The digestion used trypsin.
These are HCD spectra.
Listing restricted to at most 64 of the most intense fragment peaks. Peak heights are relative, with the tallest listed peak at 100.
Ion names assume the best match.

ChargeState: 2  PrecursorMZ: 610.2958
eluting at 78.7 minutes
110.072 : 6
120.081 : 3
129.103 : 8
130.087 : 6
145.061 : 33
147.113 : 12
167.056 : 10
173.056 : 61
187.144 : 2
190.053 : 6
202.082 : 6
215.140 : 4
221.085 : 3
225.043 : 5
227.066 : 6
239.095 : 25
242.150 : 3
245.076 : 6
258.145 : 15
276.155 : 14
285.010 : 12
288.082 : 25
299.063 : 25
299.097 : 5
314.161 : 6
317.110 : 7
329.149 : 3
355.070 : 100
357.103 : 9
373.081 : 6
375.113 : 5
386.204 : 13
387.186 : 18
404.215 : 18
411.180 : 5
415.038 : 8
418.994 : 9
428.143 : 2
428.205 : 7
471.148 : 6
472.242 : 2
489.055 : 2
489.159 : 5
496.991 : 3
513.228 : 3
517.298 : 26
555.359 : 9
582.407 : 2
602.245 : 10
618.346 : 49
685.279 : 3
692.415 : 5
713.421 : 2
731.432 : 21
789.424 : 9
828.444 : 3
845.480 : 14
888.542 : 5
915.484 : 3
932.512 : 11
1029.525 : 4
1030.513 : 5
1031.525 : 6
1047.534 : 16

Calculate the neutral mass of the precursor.
1218.577 Da, from (m/z − 1.00728) × 2.

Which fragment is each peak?
147.113 y1
276.155 y2
404.215 y3
517.298 y4
618.346 y5
731.432 y6
845.480 y7
932.512 y8
1047.534 y9
173.056 b1
288.082 b2
375.113 b3
489.159 b4
602.245 b5
129.103 y1-H2O
130.087 y1-NH3
258.145 y2-H2O
386.204 y3-H2O
387.186 y3-NH3
713.421 y6-H2O
828.444 y7-NH3
915.484 y8-NH3
1029.525 y9-H2O
1030.513 y9-NH3
357.103 b3-H2O
471.148 b4-H2O
685.279 b6-H2O
145.061 a1
187.144 int(LT-CO)
202.082 int(SN)
215.140 int(LT)
242.150 int(LQ)
299.097 int(DSN-H2O)
317.110 int(DSN)
472.242 int(TLQE)
1031.525 y9-NH3 M+1

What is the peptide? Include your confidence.
[+43.0058]-EDSNLTLQEK
Confidence in the match: almost certain
Alternatives: n/a

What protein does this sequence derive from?
Ras GTPase-activating-like protein IQGAP1 (IQGAP1, P46940), residues 1446 to 1455.